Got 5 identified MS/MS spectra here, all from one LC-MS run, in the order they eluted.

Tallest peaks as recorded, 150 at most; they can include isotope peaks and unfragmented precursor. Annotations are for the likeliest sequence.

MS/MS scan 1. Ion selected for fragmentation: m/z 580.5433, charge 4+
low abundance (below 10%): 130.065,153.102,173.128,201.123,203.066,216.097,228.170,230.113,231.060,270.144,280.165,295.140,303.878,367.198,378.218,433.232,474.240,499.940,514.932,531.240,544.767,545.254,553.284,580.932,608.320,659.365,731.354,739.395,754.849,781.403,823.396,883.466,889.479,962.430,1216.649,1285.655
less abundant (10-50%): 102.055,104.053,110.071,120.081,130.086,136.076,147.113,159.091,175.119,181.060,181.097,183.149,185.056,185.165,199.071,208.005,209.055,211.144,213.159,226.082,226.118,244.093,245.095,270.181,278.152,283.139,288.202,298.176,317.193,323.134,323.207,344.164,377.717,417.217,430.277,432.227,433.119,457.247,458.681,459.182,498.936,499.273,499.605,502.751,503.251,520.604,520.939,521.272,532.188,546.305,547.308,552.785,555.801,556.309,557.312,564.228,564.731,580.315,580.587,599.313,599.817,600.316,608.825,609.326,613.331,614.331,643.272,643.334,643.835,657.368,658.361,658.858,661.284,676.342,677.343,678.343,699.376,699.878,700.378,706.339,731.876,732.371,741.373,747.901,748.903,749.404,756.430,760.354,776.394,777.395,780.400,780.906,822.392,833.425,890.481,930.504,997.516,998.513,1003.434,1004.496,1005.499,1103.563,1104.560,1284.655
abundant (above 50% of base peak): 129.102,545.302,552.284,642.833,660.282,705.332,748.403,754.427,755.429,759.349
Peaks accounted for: [(175.119, "y1 +R"), (317.193, "y3 +AA"), (430.277, "y4 +L"), (545.302, "y5 +D"), (705.332, "y6 +C[Carbamidomethyl]"), (833.425, "y7 +K"), (417.217, "y7²⁺"), (474.240, "y8²⁺ +N"), (1004.496, "y9 +G"), (502.751, "y9²⁺"), (1103.563, "y10 +V"), (552.284, "y10²⁺"), (1216.649, "y11 +L"), (608.825, "y11²⁺"), (658.361, "y12²⁺ +V"), (731.876, "y13²⁺ +M[Oxidation]"), (780.400, "y14²⁺ +P"), (520.604, "y14³⁺"), (228.170, "b2 +VK"), (545.254, "b5 +DSD"), (660.282, "b6 +D"), (759.349, "b7 +V"), (1003.434, "b9 +PM[Oxidation]"), (344.164, "y6-H2O²⁺"), (599.817, "y11-H2O²⁺"), (699.878, "y13-CH4SO²⁺"), (748.403, "y14-CH4SO²⁺"), (211.144, "b2-NH3"), (677.343, "b13-H2O²⁺"), (731.354, "a7"), (270.181, "int. LVG"), (433.119, "int. DSDD"), (457.247, "int. PM[Oxidation]VL"), (104.053, "immonium M"), (503.251, "y9²⁺+i"), (520.939, "y14³⁺+i"), (521.272, "y14³⁺+2i"), (546.305, "y5+i"), (547.308, "y5+2i"), (552.785, "y10²⁺+i"), (553.284, "y10²⁺+2i"), (600.316, "y11-H2O²⁺+i"), (609.326, "y11²⁺+i"), (658.858, "y12²⁺+i"), (659.365, "y12²⁺+2i"), (661.284, "b6+i"), (700.378, "y13-CH4SO²⁺+i"), (706.339, "y6+i"), (732.371, "y13²⁺+i"), (748.903, "y14-CH4SO²⁺+i"), (749.404, "y14-CH4SO²⁺+2i"), (760.354, "b7+i"), (780.906, "y14²⁺+i"), (781.403, "y14²⁺+2i"), (1005.499, "y9+i"), (1104.560, "y10+i")]
Leading candidate: VKDSDDVPM[Oxidation]VLVGNKC[Carbamidomethyl]DLAAR as its M+1 isotope (almost certain)
Taxon: Homo sapiens

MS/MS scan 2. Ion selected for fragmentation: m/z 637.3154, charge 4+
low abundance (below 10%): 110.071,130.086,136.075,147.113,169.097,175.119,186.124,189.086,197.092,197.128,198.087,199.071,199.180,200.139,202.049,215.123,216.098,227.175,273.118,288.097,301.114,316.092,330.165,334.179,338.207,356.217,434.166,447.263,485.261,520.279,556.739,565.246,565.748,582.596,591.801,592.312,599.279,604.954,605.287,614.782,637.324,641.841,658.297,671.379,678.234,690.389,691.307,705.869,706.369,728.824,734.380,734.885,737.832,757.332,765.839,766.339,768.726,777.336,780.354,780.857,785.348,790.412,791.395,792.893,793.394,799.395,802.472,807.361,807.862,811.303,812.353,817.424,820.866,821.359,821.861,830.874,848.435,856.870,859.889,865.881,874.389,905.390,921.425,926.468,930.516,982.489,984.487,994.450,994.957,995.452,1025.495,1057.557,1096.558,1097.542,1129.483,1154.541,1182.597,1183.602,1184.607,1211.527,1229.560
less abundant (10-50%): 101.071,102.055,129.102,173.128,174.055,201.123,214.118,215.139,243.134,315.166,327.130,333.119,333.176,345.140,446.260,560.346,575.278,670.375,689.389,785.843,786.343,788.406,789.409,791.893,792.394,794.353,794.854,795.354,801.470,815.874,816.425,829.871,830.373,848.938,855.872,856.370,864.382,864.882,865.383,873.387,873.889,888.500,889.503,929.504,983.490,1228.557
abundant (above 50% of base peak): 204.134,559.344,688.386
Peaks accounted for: [(147.113, "y1 +K"), (204.134, "y2 +G"), (333.176, "y3 +E"), (446.260, "y4 +L"), (559.344, "y5 +L"), (688.386, "y6 +E"), (801.470, "y7 +L"), (888.500, "y8 +S"), (333.119, "b2 +W[Dioxidation]N"), (434.166, "b3 +T"), (678.234, "b5 +ED"), (905.390, "b7 +KV"), (1129.483, "b9 +SH"), (565.246, "b9²⁺"), (1228.557, "b10 +V"), (614.782, "b10²⁺"), (658.297, "b11²⁺ +S"), (765.839, "b14²⁺ +TGG"), (794.353, "b15²⁺ +G"), (829.871, "b16²⁺ +A"), (873.387, "b17²⁺ +S"), (582.596, "b17³⁺"), (994.450, "b19²⁺ +LE"), (129.102, "y1-H2O"), (130.086, "y1-NH3"), (186.124, "y2-H2O"), (315.166, "y3-H2O"), (670.375, "y6-H2O"), (316.092, "b2-NH3"), (556.739, "b9-NH3²⁺"), (1211.527, "b10-NH3"), (728.824, "b13-NH3²⁺"), (757.332, "b14-NH3²⁺"), (785.348, "b15-H2O²⁺"), (785.843, "b15-NH3²⁺"), (820.866, "b16-H2O²⁺"), (821.359, "b16-NH3²⁺"), (864.382, "b17-H2O²⁺"), (921.425, "b18-NH3²⁺"), (173.128, "int. SL-CO"), (189.086, "int. ST"), (198.087, "int. NT-H2O"), (199.180, "int. LL-CO"), (201.123, "int. SL"), (215.139, "int. LE-CO"), (216.098, "int. NT"), (227.175, "int. LL"), (243.134, "int. LE"), (273.118, "int. TGGG"), (327.130, "int. NTE-H2O"), (330.165, "int. SLE"), (338.207, "int. LEL-H2O"), (345.140, "int. NTE"), (356.217, "int. LEL"), (485.261, "int. ELLE"), (102.055, "immonium E"), (110.071, "immonium H"), (334.179, "y3+i"), (447.263, "y4+i"), (560.346, "y5+i"), (565.748, "b9²⁺+i"), (671.379, "y6-H2O+i"), (689.389, "y6+i"), (690.389, "y6+2i"), (766.339, "b14²⁺+i"), (786.343, "b15-NH3²⁺+i"), (794.854, "b15²⁺+i"), (795.354, "b15²⁺+2i"), (802.472, "y7+i"), (821.861, "b16-NH3²⁺+i"), (830.373, "b16²⁺+i"), (830.874, "b16²⁺+2i"), (864.882, "b17-H2O²⁺+i"), (865.383, "b17-H2O²⁺+2i"), (865.881, "b17-H2O²⁺+3i"), (873.889, "b17²⁺+i"), (874.389, "b17²⁺+2i"), (889.503, "y8+i"), (994.957, "b19²⁺+i"), (995.452, "b19²⁺+2i"), (1229.560, "b10+i")]
Leading candidate: W[Dioxidation]NTEDKVSHVSTGGGASLELLEGK (highly likely)

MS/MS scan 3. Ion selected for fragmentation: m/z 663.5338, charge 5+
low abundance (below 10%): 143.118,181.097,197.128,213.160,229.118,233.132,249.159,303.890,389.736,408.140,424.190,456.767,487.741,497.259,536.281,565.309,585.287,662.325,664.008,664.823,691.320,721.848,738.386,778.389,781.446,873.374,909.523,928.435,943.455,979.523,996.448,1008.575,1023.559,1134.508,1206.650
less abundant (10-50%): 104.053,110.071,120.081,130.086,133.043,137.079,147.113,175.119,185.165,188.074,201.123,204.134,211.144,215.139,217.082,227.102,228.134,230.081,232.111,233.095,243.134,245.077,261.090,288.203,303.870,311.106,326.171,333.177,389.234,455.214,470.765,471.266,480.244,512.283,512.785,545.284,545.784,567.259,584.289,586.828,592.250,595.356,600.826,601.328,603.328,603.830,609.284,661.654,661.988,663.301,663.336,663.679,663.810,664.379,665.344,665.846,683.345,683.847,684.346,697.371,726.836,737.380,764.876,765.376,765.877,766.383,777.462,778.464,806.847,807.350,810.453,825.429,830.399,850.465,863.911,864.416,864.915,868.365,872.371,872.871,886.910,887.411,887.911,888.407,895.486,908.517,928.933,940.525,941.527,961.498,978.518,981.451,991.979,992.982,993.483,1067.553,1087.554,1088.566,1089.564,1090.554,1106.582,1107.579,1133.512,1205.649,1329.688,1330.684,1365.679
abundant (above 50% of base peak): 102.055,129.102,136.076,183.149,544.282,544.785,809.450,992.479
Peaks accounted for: [(147.113, "y1 +K"), (204.134, "y2 +G"), (333.177, "y3 +E"), (480.244, "y4 +F"), (609.284, "y5 +E"), (737.380, "y6 +K"), (850.465, "y7 +L"), (978.518, "y8 +Q"), (1106.582, "y9 +Q"), (1205.649, "y10 +V"), (603.328, "y10²⁺"), (1365.679, "y11 +C[Carbamidomethyl]"), (683.345, "y11²⁺"), (764.876, "y12²⁺ +Y"), (886.910, "y14²⁺ +DE"), (943.455, "y15²⁺ +I"), (991.979, "y16²⁺ +P"), (661.654, "y16³⁺"), (565.309, "b5"), (777.462, "b7 +VI"), (389.234, "b7²⁺"), (940.525, "b8 +Y"), (470.765, "b8²⁺"), (1087.554, "b9 +M[Oxidation]"), (544.282, "b9²⁺"), (600.826, "b10²⁺ +I"), (1329.688, "b11 +E"), (665.344, "b11²⁺"), (129.102, "y1-H2O"), (130.086, "y1-NH3"), (232.111, "y4-NH3²⁺"), (961.498, "y8-NH3"), (1023.559, "b9-CH4SO"), (183.149, "int. PI-CO"), (185.165, "int. VI-CO"), (201.123, "int. EV-CO"), (211.144, "int. PI"), (213.160, "int. VI"), (215.139, "int. LE-CO"), (217.082, "int. DE-CO"), (227.102, "int. EP"), (228.134, "int. VQ"), (229.118, "int. EV"), (243.134, "int. LE"), (245.077, "int. DE"), (311.106, "int. YM[Oxidation]"), (326.171, "int. PID"), (408.140, "int. DEY"), (424.190, "int. IYM[Oxidation]"), (455.214, "int. EPID"), (102.055, "immonium E"), (104.053, "immonium M"), (110.071, "immonium H"), (120.081, "immonium F"), (133.043, "immonium C(cam)"), (136.076, "immonium Y"), (137.079, "immonium Y+i"), (389.736, "b7²⁺+i"), (471.266, "b8²⁺+i"), (544.785, "b9²⁺+i"), (545.284, "b9²⁺+2i"), (545.784, "b9²⁺+3i"), (601.328, "b10²⁺+i"), (603.830, "y10²⁺+i"), (661.988, "y16³⁺+i"), (662.325, "y16³⁺+2i"), (665.846, "b11²⁺+i"), (683.847, "y11²⁺+i"), (684.346, "y11²⁺+2i"), (738.386, "y6+i"), (765.376, "y12²⁺+i"), (765.877, "y12²⁺+2i"), (766.383, "y12²⁺+3i"), (778.464, "b7+i"), (887.411, "y14²⁺+i"), (887.911, "y14²⁺+2i"), (888.407, "y14²⁺+3i"), (941.527, "b8+i"), (979.523, "y8+i"), (992.479, "y16²⁺+i"), (992.982, "y16²⁺+2i"), (993.483, "y16²⁺+3i"), (1088.566, "b9+i"), (1089.564, "b9+2i"), (1107.579, "y9+i"), (1206.650, "y10+i"), (1330.684, "b11+i")]
Leading candidate: KHGLEVIYM[Oxidation]IEPIDEYC[Carbamidomethyl]VQQLKEFEGK as its M+2 isotope (almost certain)
Taxon: Homo sapiens

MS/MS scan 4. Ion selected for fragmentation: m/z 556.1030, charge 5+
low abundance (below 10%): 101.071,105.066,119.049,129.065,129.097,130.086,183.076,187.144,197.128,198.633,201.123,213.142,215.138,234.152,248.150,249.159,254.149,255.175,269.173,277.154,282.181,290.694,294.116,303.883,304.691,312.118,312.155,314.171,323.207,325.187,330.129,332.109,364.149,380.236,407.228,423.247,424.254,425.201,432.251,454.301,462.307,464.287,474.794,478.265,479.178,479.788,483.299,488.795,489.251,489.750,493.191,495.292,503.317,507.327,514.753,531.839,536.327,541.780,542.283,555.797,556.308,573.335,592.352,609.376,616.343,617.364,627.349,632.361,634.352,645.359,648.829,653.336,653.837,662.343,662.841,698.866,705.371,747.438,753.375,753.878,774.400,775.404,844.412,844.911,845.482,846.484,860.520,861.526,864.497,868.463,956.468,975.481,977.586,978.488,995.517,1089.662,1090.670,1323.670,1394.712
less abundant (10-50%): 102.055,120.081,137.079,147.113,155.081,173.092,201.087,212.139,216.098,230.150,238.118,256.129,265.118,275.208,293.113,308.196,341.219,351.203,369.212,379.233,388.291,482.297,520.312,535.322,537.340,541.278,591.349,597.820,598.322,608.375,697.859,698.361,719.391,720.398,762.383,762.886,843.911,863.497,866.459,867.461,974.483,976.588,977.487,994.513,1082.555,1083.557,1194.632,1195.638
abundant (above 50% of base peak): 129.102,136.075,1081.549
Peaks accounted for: [(147.113, "y1 +K"), (275.208, "y2 +K"), (388.291, "y3 +I"), (503.317, "y4 +D"), (632.361, "y5 +E"), (719.391, "y6 +S"), (866.459, "y7 +F"), (994.513, "y8 +Q"), (1081.549, "y9 +S"), (541.278, "y9²⁺"), (1194.632, "y10 +L"), (597.820, "y10²⁺"), (1323.670, "y11 +E"), (662.343, "y11²⁺"), (1394.712, "y12 +A"), (697.859, "y12²⁺"), (762.383, "y13²⁺ +E"), (843.911, "y14²⁺ +Y"), (230.150, "b2 +TK"), (424.254, "b4 +PP"), (537.340, "b5 +L"), (269.173, "b5²⁺"), (608.375, "b6 +A"), (304.691, "b6²⁺"), (863.497, "b9 +PGT"), (432.251, "b9²⁺"), (976.588, "b10 +I"), (488.795, "b10²⁺"), (1089.662, "b11 +L"), (129.102, "y1-H2O"), (130.086, "y1-NH3"), (977.487, "y8-NH3"), (489.251, "y8-NH3²⁺"), (653.336, "y11-H2O²⁺"), (753.375, "y13-H2O²⁺"), (212.139, "b2-H2O"), (407.228, "b4-NH3"), (520.312, "b5-NH3"), (591.349, "b6-NH3"), (845.482, "b9-H2O"), (423.247, "b9-H2O²⁺"), (479.788, "b10-H2O²⁺"), (155.081, "int. PG"), (173.092, "int. EA-CO"), (183.076, "int. EA-H2O"), (187.144, "int. TI-CO"), (197.128, "int. TI-H2O"), (201.087, "int. EA"), (201.123, "int. LS"), (215.138, "int. TI"), (216.098, "int. SQ"), (238.118, "int. PGT-H2O"), (249.159, "int. LY-CO"), (256.129, "int. PGT"), (265.118, "int. YE-CO"), (277.154, "int. LY"), (282.181, "int. PLA"), (293.113, "int. YE"), (308.196, "int. PPL"), (312.118, "int. EAE-H2O"), (314.171, "int. AEL"), (323.207, "int. KPP"), (330.129, "int. EAE"), (332.109, "int. SED"), (364.149, "int. YEA"), (369.212, "int. PGTI"), (379.233, "int. PPLA"), (479.178, "int. FSED"), (482.297, "int. PGTIL"), (493.191, "int. YEAE"), (645.359, "int. PGTILY"), (101.071, "immonium Q"), (102.055, "immonium E"), (120.081, "immonium F"), (136.075, "immonium Y"), (137.079, "immonium Y+i"), (213.142, "b2-H2O+i"), (294.116, "int. YE+i"), (380.236, "int. PPLA+i"), (483.299, "int. PGTIL+i"), (489.750, "y8-NH3²⁺+i"), (541.780, "y9²⁺+i"), (542.283, "y9²⁺+2i"), (592.352, "b6-NH3+i"), (598.322, "y10²⁺+i"), (609.376, "b6+i"), (653.837, "y11-H2O²⁺+i"), (662.841, "y11²⁺+i"), (698.361, "y12²⁺+i"), (698.866, "y12²⁺+2i"), (720.398, "y6+i"), (753.878, "y13-H2O²⁺+i"), (762.886, "y13²⁺+i"), (844.412, "y14²⁺+i"), (844.911, "y14²⁺+2i"), (846.484, "b9-H2O+i"), (864.497, "b9+i"), (867.461, "y7+i"), (868.463, "y7+2i"), (977.586, "b10+i"), (978.488, "y8-NH3+i"), (995.517, "y8+i"), (1082.555, "y9+i"), (1083.557, "y9+2i"), (1090.670, "b11+i"), (1195.638, "y10+i")]
Leading candidate: TKPPLAPGTILYEAELSQFSEDIKK as its M+1 isotope (almost certain)
Taxon: Homo sapiens

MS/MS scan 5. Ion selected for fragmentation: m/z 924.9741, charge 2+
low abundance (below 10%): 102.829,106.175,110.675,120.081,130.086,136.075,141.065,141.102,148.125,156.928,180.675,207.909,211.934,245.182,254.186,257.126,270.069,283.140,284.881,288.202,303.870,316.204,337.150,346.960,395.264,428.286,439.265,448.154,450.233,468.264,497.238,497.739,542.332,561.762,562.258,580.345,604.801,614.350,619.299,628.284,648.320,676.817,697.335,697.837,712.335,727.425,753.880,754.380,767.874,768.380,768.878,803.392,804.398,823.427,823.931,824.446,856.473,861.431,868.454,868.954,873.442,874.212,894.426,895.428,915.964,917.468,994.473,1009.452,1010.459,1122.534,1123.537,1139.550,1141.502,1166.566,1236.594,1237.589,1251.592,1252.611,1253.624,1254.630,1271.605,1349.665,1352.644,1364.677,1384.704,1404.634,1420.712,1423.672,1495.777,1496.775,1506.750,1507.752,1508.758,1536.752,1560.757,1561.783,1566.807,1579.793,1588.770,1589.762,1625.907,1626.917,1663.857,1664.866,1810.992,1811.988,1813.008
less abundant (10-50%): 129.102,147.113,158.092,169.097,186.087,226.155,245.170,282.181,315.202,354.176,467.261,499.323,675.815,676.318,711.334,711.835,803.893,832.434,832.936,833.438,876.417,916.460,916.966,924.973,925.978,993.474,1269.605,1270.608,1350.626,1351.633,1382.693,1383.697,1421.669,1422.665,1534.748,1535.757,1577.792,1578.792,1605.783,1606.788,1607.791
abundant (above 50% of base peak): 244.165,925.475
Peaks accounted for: [(147.113, "y1 +K"), (244.165, "y2 +P"), (315.202, "y3 +A"), (428.286, "y4 +I"), (499.323, "y5 +A"), (614.350, "y6 +D"), (856.473, "y8 +EL"), (1009.452, "y9 +D[Cation:Ca]"), (1269.605, "y11 +FI"), (1382.693, "y12 +I"), (1495.777, "y13 +I"), (1566.807, "y14 +A"), (1663.857, "y15 +P"), (832.434, "y15²⁺"), (186.087, "b2 +NA"), (283.140, "b3 +P"), (354.176, "b4 +A"), (467.261, "b5 +I"), (580.345, "b6 +I"), (993.474, "b9 +FID[Cation:Ca]"), (1350.626, "b12 +ELD"), (1421.669, "b13 +A"), (1534.748, "b14 +I"), (1605.783, "b15 +A"), (129.102, "y1-H2O"), (130.086, "y1-NH3"), (226.155, "y2-H2O"), (1251.592, "y11-H2O"), (1364.677, "y12-H2O"), (823.427, "y15-H2O²⁺"), (337.150, "b4-NH3"), (450.233, "b5-NH3"), (1404.634, "b13-NH3"), (1588.770, "b15-NH3"), (158.092, "a2"), (439.265, "a5"), (1506.750, "a14"), (1577.792, "a15"), (915.964, "precursor-H2O²⁺"), (916.460, "precursor-NH3²⁺"), (924.973, "precursor²⁺"), (141.102, "int. AP-CO"), (169.097, "int. AP"), (282.181, "int. PAI"), (395.264, "int. PAII"), (542.332, "int. PAIIF"), (120.081, "immonium F"), (245.170, "y2+i"), (316.204, "y3+i"), (468.264, "b5+i"), (823.931, "y15-H2O²⁺+i"), (832.936, "y15²⁺+i"), (833.438, "y15²⁺+2i"), (916.966, "precursor-NH3²⁺+i"), (917.468, "precursor-NH3²⁺+2i"), (925.475, "precursor²⁺+i"), (925.978, "precursor²⁺+2i"), (994.473, "b9+i"), (1010.459, "y9+i"), (1270.608, "y11+i"), (1271.605, "y11+2i"), (1351.633, "b12+i"), (1352.644, "b12+2i"), (1383.697, "y12+i"), (1384.704, "y12+2i"), (1422.665, "b13+i"), (1423.672, "b13+2i"), (1496.775, "y13+i"), (1507.752, "a14+i"), (1508.758, "a14+2i"), (1535.757, "b14+i"), (1536.752, "b14+2i"), (1578.792, "a15+i"), (1579.793, "a15+2i"), (1589.762, "b15-NH3+i"), (1606.788, "b15+i"), (1607.791, "b15+2i"), (1664.866, "y15+i")]
Leading candidate: NAPAIIFIDELDAIAPK and a calcium ion in place of two protons (+37.947 Da), position not fixed by the fragments (highly likely)
Taxon: Homo sapiens

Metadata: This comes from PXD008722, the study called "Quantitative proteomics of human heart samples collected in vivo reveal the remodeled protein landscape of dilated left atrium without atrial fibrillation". Sample organism: Homo sapiens. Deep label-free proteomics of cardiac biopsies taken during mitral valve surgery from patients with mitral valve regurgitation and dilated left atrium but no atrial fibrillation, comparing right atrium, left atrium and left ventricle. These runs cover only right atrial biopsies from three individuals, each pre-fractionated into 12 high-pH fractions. The sample: material: right atrium biopsy; clinical group: mitral valve regurgitation; fraction: 12. Proteolytic enzyme: trypsin. The instrument in this experiment was Q Exactive; ions were fragmented by HCD.